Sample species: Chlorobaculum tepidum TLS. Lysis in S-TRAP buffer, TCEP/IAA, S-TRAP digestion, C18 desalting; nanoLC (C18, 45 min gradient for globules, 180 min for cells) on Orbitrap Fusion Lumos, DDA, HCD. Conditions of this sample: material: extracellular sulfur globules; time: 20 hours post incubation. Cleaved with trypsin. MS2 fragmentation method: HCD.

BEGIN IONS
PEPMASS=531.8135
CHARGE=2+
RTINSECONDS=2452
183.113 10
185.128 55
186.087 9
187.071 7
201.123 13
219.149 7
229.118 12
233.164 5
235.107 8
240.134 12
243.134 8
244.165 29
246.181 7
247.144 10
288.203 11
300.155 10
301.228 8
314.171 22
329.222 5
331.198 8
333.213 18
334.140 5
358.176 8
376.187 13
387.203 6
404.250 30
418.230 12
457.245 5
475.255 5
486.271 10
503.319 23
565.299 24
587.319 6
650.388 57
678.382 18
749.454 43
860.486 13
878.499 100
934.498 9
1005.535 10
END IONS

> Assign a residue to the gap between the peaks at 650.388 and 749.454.
The gap amounts to 99.066; the matching residue is valine (V) at residue mass 99.068.

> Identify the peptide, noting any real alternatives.
* AIEVFVASVK (99%)

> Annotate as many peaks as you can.
| m/z | ion |
|---|---|
| 878.499 | y8 |
| 650.388 | y6 |
| 185.128 | b2 |
| 749.454 | y7 |
| 404.250 | y4 |
| 503.319 | y5 |
| 314.171 | b3 |
| 333.213 | y3 |
| 860.486 | y8-H2O |
| 201.123 | int(EV-CO) |
| 376.187 | int(EVF) |
| 229.118 | int(EV) |
| 247.144 | int(VF) |
| 358.176 | int(EVF-H2O) |
| 243.134 | int(IE) |
| 246.181 | y2 |
| 219.149 | int(VF-CO) |
| 475.255 | int(EVFV) |

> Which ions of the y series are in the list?
y2, y3, y4, y5, y6, y7 and y8.

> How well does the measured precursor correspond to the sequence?
Theoretical m/z 531.8133; mass error +0.3 ppm.

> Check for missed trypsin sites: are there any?
There are none.